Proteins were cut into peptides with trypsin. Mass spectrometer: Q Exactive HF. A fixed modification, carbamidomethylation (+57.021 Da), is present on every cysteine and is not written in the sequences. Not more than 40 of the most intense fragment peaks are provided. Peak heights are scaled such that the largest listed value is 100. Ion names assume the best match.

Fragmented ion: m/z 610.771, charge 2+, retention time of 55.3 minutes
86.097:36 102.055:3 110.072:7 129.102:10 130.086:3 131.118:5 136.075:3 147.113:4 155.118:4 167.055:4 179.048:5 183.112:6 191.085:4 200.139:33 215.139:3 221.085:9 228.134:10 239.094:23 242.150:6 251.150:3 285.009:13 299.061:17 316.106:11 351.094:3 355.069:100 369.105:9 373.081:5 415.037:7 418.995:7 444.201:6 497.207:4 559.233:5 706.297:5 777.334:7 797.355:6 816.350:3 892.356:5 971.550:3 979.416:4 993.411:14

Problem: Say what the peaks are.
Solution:
179.048 y1
316.106 y2
559.233 y4
706.297 y5
892.356 y7
993.411 y8
497.207 y8++
228.134 b2
444.201 b4
777.334 b7
200.139 a2
86.097 Imm-L/I
110.072 Imm-H

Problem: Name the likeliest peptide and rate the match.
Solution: NLTDAFDKHC (0.99)

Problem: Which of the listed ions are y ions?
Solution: y1, y2, y4, y5, y7 and y8.